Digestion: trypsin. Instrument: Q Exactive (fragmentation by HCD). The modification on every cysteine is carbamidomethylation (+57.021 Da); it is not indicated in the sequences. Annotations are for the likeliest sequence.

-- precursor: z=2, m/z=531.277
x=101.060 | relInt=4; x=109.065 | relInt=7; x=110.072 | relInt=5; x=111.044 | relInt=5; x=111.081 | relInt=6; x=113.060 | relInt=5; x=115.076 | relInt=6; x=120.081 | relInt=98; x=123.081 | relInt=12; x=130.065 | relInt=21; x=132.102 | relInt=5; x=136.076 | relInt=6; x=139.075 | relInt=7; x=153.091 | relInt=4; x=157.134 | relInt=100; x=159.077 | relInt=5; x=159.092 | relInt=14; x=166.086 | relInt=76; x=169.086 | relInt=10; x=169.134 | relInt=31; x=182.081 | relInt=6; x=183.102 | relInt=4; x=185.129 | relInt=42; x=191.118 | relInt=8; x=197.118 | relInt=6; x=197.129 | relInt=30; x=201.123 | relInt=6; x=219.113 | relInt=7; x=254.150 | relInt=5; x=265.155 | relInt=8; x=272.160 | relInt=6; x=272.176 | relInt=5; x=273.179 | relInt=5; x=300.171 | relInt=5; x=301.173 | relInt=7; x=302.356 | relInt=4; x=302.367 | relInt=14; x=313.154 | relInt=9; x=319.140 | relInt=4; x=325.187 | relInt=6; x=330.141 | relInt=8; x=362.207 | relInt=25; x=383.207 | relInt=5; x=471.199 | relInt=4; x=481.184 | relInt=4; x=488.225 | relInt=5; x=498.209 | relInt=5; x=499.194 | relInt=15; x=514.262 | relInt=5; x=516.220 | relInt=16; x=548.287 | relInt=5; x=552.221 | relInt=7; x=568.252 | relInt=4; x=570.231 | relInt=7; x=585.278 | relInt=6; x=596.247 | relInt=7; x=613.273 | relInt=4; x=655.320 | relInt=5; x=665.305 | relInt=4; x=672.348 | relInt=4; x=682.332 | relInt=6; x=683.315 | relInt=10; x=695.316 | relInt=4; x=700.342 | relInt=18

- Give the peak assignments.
  120.081 imm(F), 157.134 a2, 159.077 int SA, 159.092 imm(W), 166.086 y1, 169.134 int PV-CO, 185.129 b2, 197.129 int PV, 201.123 int IS, 254.150 b3-H2O, 265.155 y2, 272.160 b3, 325.187 b4-H2O, 330.141 int SAGN, 362.207 y3, 383.207 int WPV, 514.262 b6, 548.287 y4, 672.348 a7, 682.332 b7-H2O, 683.315 b7-NH3, 700.342 b7

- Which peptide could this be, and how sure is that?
  AISAGNWPVF (almost certain)

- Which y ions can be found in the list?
  y1, y2, y3 and y4.

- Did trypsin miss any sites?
  Count: 0.